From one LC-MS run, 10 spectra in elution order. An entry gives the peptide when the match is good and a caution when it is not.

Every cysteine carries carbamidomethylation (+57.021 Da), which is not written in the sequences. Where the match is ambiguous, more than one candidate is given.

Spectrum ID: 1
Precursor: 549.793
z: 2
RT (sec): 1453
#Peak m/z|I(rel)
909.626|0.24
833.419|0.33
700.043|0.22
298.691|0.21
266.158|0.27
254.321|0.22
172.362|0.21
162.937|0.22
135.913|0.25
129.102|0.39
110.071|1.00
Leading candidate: KHFPQQSAR
Reliability: 35%
Observed mass: 1097.571 Da
Annotated peaks:
mz,ion
833.419,y7
266.158,b2
110.071,imm H

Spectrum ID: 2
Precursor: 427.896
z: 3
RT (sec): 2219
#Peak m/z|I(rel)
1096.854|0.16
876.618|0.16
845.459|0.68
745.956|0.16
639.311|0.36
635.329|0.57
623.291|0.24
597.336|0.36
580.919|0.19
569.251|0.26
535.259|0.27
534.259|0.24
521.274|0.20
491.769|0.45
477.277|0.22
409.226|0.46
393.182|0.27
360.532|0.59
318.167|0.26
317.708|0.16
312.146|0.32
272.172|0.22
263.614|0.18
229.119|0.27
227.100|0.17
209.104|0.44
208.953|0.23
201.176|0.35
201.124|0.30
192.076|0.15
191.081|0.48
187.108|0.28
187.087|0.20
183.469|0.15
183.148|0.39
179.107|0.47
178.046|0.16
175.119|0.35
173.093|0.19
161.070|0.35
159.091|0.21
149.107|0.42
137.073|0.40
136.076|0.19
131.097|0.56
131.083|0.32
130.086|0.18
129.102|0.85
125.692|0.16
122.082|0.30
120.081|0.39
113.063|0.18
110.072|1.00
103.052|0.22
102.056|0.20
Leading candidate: VEAHPIPEHPR
Reliability: 99%
PTMs: none
Molecular formula: C57H88N18O16
Backbone bonds with an ion: 8 of 10
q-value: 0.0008
Observed mass: 1280.666 Da
Annotated peaks:
mz,ion
175.119,y1
272.172,y2
409.226,y3
635.329,y5
318.167,y5++
845.459,y7
491.769,y8++
229.119,b2
534.259,b5
201.124,a2
102.056,imm E
110.072,imm H

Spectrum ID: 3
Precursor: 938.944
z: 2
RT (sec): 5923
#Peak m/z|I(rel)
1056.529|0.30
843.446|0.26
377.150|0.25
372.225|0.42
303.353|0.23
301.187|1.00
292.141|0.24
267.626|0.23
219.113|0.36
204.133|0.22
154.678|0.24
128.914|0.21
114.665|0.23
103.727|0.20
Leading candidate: STTTDTDVNVDADAVAPGK
Reliability: 60%
Observed mass: 1875.873 Da
Annotated peaks:
mz,ion
204.133,y2
301.187,y3
372.225,y4
1056.529,y11

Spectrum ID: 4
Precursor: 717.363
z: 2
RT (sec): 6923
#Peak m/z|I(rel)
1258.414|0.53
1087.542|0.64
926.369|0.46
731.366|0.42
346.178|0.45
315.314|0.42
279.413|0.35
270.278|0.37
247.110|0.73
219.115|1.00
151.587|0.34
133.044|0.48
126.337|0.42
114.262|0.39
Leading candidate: M(ox)VVDAVASLGPDSR isolated at M+1
Reliability: 50%
Observed mass: 1432.711 Da (M+1 peak)
Annotated peaks:
mz,ion
731.366,y7
1087.542,y11
247.110,b2
346.178,b3
219.115,a2

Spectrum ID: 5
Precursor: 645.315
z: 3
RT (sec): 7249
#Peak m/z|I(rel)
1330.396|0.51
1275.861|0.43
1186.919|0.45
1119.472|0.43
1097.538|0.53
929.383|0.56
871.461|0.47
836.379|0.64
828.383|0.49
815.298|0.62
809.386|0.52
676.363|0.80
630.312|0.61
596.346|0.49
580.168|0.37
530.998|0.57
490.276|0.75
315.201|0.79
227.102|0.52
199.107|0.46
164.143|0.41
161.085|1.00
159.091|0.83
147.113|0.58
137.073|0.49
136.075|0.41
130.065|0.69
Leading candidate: RAVYWCPELQAEDPAK isolated at M+1
Reliability: 90%
PTMs: only the fixed ones
Molecular formula: C86H129N23O26S
Backbone bonds with an ion: 7 of 15
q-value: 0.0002
Observed mass: 1932.923 Da (M+1 peak)
Annotated peaks:
mz,ion
147.113,y1
315.201,y3
630.312,y6
871.461,y8
1097.538,y10
490.276,b4
676.363,b5
836.379,b6
199.107,int. PE-CO
227.102,int. PE
136.075,imm Y
159.091,imm W

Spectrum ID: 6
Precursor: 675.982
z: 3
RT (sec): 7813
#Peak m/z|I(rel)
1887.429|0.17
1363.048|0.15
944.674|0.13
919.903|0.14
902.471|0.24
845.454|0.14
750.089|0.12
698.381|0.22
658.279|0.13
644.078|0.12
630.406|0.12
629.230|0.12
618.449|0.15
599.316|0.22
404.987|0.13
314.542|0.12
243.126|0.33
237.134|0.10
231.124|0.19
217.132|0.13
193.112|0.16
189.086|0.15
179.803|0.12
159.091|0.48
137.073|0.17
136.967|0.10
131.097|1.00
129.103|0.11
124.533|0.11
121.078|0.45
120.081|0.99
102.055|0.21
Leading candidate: IPM(ox)DEASFSEGFVTDHVK isolated at M+1
Reliability: 60%
Observed mass: 2024.924 Da (M+1 peak)
Annotated peaks:
mz,ion
599.316,y5
698.381,y6
845.454,y7
902.471,y8
129.103,y1-H2O
102.055,imm E
120.081,imm F

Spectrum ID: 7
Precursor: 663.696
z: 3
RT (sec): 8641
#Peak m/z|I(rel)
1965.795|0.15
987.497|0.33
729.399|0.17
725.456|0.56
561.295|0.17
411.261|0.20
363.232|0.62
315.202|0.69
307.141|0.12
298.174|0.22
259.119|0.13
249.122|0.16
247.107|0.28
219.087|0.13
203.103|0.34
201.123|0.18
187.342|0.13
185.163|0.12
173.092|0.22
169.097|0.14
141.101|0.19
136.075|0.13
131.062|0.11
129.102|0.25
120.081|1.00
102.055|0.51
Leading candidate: KTADLLSEEFEPTVIPAK isolated at M+1
Reliability: 60%
Observed mass: 1988.066 Da (M+1 peak)
Annotated peaks:
mz,ion
315.202,y3
725.456,y7
363.232,y7++
987.497,b9
129.102,y1-H2O
201.123,y2-NH3
298.174,y3-NH3
411.261,y4-NH3
141.101,int. PA-CO
169.097,int. PA
173.092,int. TA
102.055,imm E
120.081,imm F

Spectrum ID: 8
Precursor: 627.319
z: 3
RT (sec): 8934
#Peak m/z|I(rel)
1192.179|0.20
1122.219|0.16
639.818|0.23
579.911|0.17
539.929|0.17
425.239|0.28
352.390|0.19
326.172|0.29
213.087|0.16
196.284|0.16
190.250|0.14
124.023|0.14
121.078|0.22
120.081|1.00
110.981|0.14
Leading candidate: unassigned
Observed mass: 1878.935 Da

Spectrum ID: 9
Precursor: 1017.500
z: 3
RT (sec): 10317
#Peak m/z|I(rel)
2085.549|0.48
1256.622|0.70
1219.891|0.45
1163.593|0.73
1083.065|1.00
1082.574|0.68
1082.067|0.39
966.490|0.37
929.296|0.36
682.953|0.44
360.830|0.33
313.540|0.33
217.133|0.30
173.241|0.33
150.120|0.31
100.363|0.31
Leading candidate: SSSGSMWYGPDRPLFLGPFSGNTPSYLK isolated at M+2
Reliability: 60%
Observed mass: 3049.478 Da (M+2 peak)
Annotated peaks:
mz,ion
966.490,y9
1082.067,y20++
1163.593,y21++
1256.622,y22++
1082.574,y20++ isotope

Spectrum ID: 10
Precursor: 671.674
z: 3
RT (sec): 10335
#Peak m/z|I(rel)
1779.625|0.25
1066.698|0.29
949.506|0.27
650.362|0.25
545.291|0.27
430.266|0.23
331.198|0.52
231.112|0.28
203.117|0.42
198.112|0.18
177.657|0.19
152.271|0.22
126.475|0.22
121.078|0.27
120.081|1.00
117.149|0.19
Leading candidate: QTGFTPFIGN(deam)GFSLDVPSK
Reliability: 50%
Also possible: QTGFTPFIGNGFSLDVPSK isolated at M+1, probability 5%
Either deamidation, or the instrument picked a heavier isotope.
Observed mass: 2012.000 Da
Annotated peaks, taking the likeliest candidate:
mz,ion
331.198,y3
430.266,y4
545.291,y5
949.506,y9
120.081,imm F

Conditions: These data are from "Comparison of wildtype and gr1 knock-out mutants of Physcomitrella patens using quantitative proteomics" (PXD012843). Sampled organism(s): Physcomitrium patens. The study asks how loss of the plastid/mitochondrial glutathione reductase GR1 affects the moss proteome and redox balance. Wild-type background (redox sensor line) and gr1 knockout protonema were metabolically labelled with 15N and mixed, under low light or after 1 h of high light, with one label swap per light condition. Sample details: material: protonema; treatment: low light; mixed genotypes: wild type background (plastid roGFP2 sensor line) and gr1 knockout. Protease for the digest: trypsin. Precursors were fragmented using HCD; instrument: Q Exactive.